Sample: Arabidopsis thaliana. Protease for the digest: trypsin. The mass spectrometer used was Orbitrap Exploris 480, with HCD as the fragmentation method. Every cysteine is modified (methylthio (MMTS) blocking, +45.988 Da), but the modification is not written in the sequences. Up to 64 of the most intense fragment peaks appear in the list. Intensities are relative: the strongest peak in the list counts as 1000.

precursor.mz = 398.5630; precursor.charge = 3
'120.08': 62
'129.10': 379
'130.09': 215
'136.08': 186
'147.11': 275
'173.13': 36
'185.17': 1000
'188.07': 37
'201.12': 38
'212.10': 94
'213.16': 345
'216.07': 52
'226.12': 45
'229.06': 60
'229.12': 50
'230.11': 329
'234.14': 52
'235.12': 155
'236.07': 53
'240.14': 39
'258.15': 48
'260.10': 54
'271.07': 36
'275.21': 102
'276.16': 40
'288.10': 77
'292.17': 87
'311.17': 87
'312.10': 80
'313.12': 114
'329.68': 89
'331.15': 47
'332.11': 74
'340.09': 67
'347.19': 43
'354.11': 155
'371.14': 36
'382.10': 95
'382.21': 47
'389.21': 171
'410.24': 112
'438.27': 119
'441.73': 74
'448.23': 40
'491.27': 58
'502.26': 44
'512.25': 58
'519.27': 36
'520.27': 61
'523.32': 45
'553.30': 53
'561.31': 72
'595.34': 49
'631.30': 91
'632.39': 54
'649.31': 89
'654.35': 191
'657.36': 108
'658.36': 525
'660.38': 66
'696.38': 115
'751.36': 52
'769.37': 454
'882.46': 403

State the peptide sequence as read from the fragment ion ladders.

The precursor at m/z 398.5630 with charge 3+ has a neutral mass of 1192.667 Da.

The y ladder begins at 19.018 (water plus a proton) and is read from the C-terminus:
y1 147.11: +128.09 = K
y2 275.21: +128.10 = K
y3 438.27: +163.06 = Y
y4 553.30: +115.03 = D
y5 654.35: +101.05 = T
y6 769.37: +115.02 = D
y7 882.46: +113.09 = L/I
MH+ exceeds the last y ion by 311.21, corresponding to a stretch of undetermined residues

Together the steps give <gap 311.21>LDTDYKK, with each open stretch written as its mass. Any L could be I.

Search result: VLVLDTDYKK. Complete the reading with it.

- VLV: calculated 311.221, observed 311.21
The whole peptide comes to 1192.670 Da, against 1192.667 measured.

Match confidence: firm
What each peak is: 129.10 (y1-H2O) | 130.09 (y1-NH3) | 136.08 (immonium Y) | 147.11 (y1) | 185.17 (a2) | 201.12 (int(LD-CO)) | 213.16 (b2) | 229.12 (int(LD)) | 275.21 (y2) | 292.17 (int(YK)) | 332.11 (int(DTD)) | 438.27 (y3) | 441.73 (y7^2+) | 491.27 (y8^2+) | 553.30 (y4) | 654.35 (y5) | 751.36 (y6-H2O) | 769.37 (y6) | 882.46 (y7)